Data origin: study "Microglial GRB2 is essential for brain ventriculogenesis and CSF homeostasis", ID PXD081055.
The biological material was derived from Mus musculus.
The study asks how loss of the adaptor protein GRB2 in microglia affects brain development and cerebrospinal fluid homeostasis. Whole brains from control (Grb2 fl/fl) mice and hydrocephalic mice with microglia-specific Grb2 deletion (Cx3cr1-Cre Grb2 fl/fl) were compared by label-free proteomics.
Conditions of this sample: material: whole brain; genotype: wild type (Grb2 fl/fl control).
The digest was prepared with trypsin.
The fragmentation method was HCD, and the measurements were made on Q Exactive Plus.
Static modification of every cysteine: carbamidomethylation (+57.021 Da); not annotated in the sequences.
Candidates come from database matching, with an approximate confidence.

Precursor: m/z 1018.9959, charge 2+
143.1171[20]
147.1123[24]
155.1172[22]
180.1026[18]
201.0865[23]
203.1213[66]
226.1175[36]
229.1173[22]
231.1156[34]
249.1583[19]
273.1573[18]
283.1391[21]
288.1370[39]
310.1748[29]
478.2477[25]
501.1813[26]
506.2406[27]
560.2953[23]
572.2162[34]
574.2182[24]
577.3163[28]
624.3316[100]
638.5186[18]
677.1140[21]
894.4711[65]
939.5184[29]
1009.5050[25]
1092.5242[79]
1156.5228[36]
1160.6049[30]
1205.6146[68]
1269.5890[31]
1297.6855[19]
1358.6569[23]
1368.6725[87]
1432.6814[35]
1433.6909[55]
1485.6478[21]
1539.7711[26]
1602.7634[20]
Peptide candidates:
1) VMGFGLYLM(ox)DGNVSNIYK, high, 99%
PTMs: oxidation on M9
Molecular formula: C92H141N21O27S2
Monoisotopic mass: 2035.9747 Da
Precursor mass error: +1.2 ppm
Intensity explained: 58%
Backbone bonds with an ion: 11 of 17
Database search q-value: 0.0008
Source protein: Cytoplasmic FMR1-interacting protein 2 (Cyfip2, Q5SQX6)
Location: 266-283
Taxon: Mus musculus
Measured neutral mass: 2035.977 Da
Order not fixed by the main ion series: V1-M2, G5-L6, G11-V13, S14-I16
Fragment ions: y1 at 147.1123, y2 at 310.1748, y5 at 624.3316, y8 at 894.4711, y9 at 1009.5050, y10 at 1156.5228, y11 at 1269.5890, y12 at 1432.6814, y14 at 1602.7634, b2 at 231.1156, b3 at 288.1370, y10-CH4SO at 1092.5242, y11-CH4SO at 1205.6146, y12-CH4SO at 1368.6725, a2 at 203.1213, y12 13C at 1433.6909